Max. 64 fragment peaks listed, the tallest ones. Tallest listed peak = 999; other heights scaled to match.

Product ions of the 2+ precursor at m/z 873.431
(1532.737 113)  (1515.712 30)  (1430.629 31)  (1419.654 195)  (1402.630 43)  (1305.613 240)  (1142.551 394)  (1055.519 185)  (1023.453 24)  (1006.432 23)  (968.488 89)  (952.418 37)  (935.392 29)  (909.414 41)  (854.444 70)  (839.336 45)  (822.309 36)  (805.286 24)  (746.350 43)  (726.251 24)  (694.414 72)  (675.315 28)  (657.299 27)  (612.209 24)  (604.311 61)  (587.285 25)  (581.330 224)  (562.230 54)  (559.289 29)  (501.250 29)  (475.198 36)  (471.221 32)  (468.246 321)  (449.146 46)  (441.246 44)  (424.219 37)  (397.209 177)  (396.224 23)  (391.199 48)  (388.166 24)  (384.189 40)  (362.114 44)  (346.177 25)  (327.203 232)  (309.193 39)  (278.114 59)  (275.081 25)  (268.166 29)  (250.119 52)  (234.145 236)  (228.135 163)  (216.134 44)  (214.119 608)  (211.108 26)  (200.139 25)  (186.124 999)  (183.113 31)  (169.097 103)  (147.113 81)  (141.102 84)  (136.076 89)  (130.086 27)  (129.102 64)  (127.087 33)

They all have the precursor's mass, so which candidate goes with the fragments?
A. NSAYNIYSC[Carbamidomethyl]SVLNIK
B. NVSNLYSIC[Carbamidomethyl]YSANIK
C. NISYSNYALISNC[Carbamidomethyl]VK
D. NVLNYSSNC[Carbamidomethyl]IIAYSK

D
Matches (b and y ions) = 1 for A, 5 for B, 2 for C and 17 for D.

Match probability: 99%
Fragment matches:
129.102 → y1-18
130.086 → y1-17
136.076 → immonium Y
147.113 → y1
186.124 → a2
200.139 → internal LN-28
214.119 → b2
216.134 → y2-18
228.135 → internal LN
234.145 → y2
250.119 → internal NY-28
275.081 → internal NC[Carbamidomethyl]
278.114 → internal NY
309.193 → b3-18
327.203 → b3
362.114 → internal SNC[Carbamidomethyl]
388.166 → internal NC[Carbamidomethyl]I
391.199 → internal LNY
397.209 → y3
424.219 → b4-17
441.246 → b4
449.146 → internal SSNC[Carbamidomethyl]
468.246 → y4
475.198 → internal SNC[Carbamidomethyl]I
501.250 → internal NC[Carbamidomethyl]II
581.330 → y5
587.285 → b5-17
604.311 → b5
694.414 → y6
854.444 → y7
968.488 → y8
1055.519 → y9
1142.551 → y10
1305.613 → y11
1402.630 → y12-17
1419.654 → y12
1515.712 → y13-17
1532.737 → y13